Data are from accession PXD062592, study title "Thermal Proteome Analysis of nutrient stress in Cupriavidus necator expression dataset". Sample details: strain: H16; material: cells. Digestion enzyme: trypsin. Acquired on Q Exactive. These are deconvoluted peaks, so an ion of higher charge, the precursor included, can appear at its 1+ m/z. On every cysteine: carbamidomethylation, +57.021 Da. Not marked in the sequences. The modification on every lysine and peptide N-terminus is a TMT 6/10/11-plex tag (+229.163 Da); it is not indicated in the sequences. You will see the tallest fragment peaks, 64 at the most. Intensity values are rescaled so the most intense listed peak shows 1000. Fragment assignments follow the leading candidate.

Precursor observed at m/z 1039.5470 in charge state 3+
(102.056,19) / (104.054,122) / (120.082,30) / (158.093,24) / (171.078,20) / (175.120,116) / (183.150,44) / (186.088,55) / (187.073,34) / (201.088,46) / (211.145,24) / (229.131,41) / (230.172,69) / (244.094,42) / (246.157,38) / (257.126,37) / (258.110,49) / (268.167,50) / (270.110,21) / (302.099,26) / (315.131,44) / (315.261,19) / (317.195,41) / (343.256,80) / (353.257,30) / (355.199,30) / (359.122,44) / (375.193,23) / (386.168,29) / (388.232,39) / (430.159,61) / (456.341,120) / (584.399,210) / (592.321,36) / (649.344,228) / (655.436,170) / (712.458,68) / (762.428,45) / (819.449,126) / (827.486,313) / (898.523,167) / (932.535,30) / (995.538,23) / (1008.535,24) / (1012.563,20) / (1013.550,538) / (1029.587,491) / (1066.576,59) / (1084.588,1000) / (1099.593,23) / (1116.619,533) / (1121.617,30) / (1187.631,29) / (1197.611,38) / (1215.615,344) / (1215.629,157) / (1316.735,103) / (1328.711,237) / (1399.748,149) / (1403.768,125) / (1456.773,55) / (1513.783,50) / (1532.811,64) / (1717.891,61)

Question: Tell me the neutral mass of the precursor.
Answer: A neutral mass of 3115.619 Da follows from (m/z − 1.00728) × 3.

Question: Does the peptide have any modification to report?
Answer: No, there is none to report.

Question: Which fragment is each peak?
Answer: y1+ +R 175.120, y2+ +A 246.157, y3+ +A 317.195, y4+ +A 388.232, y6+ +GF 592.321, y7+ +G 649.344, y8+ +I 762.428, y9+ +G 819.449, y10+ +L 932.535, y11+ +P 1029.587, y12+ +S 1116.619, y14+ +TV 1316.735, y15+ +S 1403.768, y16+ +E 1532.811, y19+ +GGA 1717.891, b1+ +L 343.256, b2+ +I 456.341, b3+ +Q 584.399, b4+ +A 655.436, b5+ +G 712.458, b6+ +D 827.486, b7+ +A 898.523, b8+ +D 1013.550, b9+ +A 1084.588, b10+ +M 1215.629, b11+ +L 1328.711, b12+ +A 1399.748, b13+ +G 1456.773, b14+ +G 1513.783, y1-NH3+ 158.093, y2-NH3+ 229.131, y11-NH3+ 1012.563, y12-NH3+ 1099.593, b8-H2O+ 995.538, b9-H2O+ 1066.576, b10-H2O+ 1197.611, a1+ 315.261, a10+ 1187.631, int. PL-CO 183.150, int. AGG 186.088, int. DA 187.073, int. AE 201.088, int. PL 211.145, int. AGD 244.094, int. QAG 257.126, int. ADA 258.110, int. PLG 268.167, int. DAD 302.099, int. AGDA 315.131, int. SPLG 355.199, int. GDAD 359.122, Imm-E 102.056, Imm-M 104.054, Imm-F 120.082, whole tag 230.172

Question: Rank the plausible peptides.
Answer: LIQAGDADAMLAGGAESTVSPLGIGGFAAAR - 99%

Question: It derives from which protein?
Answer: 3-oxoacyl-[acyl-carrier-protein] synthase 2 (fabF, Q0K8M3), residues 177 to 207.

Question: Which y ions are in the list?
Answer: y1, y2, y3, y4, y6, y7, y8, y9, y10, y11, y12, y14, y15, y16 and y19.